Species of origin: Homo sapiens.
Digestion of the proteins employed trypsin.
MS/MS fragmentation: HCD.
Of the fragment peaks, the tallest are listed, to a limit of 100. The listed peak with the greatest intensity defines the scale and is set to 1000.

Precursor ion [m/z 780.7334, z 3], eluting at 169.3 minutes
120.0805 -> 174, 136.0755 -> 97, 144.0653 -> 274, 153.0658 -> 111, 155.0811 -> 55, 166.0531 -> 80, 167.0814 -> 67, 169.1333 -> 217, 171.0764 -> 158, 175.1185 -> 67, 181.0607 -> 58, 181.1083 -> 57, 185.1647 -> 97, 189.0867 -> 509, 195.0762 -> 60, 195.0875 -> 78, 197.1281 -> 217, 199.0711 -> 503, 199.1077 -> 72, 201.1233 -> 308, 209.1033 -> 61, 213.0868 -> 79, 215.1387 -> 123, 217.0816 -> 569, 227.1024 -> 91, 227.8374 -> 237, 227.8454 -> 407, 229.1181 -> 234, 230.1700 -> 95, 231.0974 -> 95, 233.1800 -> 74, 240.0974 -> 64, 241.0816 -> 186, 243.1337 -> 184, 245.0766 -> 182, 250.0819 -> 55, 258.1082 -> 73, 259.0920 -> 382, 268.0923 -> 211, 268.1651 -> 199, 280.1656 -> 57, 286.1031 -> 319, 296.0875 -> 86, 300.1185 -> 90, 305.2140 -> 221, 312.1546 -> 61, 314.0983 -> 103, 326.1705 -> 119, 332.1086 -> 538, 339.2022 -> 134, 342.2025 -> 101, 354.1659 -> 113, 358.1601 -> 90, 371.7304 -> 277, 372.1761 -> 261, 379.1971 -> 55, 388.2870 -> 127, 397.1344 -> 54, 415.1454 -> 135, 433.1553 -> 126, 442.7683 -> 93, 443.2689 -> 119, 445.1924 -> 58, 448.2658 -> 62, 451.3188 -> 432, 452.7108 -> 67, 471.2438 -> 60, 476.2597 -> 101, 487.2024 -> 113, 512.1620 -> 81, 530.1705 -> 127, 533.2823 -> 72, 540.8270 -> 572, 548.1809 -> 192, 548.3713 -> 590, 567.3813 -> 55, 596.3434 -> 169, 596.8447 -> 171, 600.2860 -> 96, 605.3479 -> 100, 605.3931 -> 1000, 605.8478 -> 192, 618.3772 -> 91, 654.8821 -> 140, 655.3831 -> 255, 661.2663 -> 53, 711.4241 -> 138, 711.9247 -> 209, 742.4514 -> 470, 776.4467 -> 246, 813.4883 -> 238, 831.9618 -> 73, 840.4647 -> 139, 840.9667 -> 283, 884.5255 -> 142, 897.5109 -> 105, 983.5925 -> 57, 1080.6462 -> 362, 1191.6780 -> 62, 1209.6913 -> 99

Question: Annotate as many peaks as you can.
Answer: int(GP) (155.0811), int(PV-CO) (169.1333), int(AH-CO) (181.1083), a2 (189.0867), int(HG) (195.0875), int(PV) (197.1281), b2-H2O (199.0711), int(EP-CO) (199.1077), int(DI-CO) (201.1233), int(AH) (209.1033), int(IE-CO) (215.1387), b2 (217.0816), int(EP) (227.1024), int(DI) (229.1181), int(EE-CO) (231.0974), int(EE-H2O) (241.0816), int(IE) (243.1337), int(ED) (245.0766), int(EE) (259.0920), int(PVA) (268.1651), b3-H2O (286.1031), intact tag (305.2140), int(SED-H2O) (314.0983), int(VEP) (326.1705), int(SED) (332.1086), int(PVAA) (339.2022), int(ELV) (342.2025), int(IEE-H2O) (354.1659), int(EDI) (358.1601), y4++ (371.7304), int(IEE) (372.1761), b4-H2O (415.1454), b4 (433.1553), y6++ (442.7683), int(SEDI) (445.1924), y1 (451.3188), int(EELV) (471.2438), int(PVAAH) (476.2597), int(EDIE) (487.2024), b5-H2O (530.1705), int(PVAAHG) (533.2823), y8++ (540.8270), b5 (548.1809), y2 (548.3713), y9-H2O++ (596.3434), y9-H2O++ M+1 (596.8447), y9++ (605.3479), y3 (605.3931), y10++ (654.8821), b6 (661.2663), y11++ (711.4241), y11++ M+1 (711.9247), y4 (742.4514), y5 (813.4883), y13++ (840.4647), y6 (884.5255), y7 (983.5925), y8 (1080.6462), y9-H2O (1191.6780), y9 (1209.6913)

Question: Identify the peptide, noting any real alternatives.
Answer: DTSEDIEELVEPVAAHGPK[+304.2071] [very strong]

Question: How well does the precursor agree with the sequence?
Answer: Expected m/z 780.7345; deviation -1.4 ppm.